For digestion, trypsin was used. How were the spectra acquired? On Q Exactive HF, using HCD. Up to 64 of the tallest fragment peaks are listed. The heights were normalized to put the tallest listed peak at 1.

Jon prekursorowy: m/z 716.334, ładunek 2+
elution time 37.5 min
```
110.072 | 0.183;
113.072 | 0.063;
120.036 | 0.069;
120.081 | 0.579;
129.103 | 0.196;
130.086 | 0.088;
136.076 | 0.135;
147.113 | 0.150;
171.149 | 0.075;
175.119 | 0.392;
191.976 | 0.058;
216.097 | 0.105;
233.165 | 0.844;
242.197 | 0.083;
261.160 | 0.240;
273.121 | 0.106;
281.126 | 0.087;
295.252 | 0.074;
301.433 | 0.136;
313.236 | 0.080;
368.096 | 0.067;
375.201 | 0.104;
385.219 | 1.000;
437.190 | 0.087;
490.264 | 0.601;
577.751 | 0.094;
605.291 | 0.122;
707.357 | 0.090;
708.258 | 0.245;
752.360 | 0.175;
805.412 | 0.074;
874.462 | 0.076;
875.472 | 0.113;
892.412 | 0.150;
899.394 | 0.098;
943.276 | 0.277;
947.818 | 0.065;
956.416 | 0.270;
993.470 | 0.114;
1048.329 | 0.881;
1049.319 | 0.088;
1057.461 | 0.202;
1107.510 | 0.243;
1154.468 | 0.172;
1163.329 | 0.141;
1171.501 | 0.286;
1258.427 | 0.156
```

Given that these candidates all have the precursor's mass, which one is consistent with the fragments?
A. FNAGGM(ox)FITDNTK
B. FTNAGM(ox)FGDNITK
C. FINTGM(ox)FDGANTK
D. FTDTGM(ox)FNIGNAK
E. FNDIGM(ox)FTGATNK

C.

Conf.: 99%
Interpreted peaks: 120.081 is imm F | 129.103 is y1-H2O | 130.086 is y1-NH3 | 147.113 is y1 | 216.097 is internal NT | 233.165 is a2 | 261.160 is b2 | 273.121 is internal NTG | 375.201 is b3 | 490.264 is y5 | 577.751 is y11-NH3^2+ | 605.291 is y6 | 752.360 is y7 | 892.412 is y9-CH4SO | 899.394 is y8 | 956.416 is y9 | 993.470 is y10-CH4SO | 1057.461 is y10 | 1107.510 is y11-CH4SO | 1154.468 is y11-NH3 | 1171.501 is y11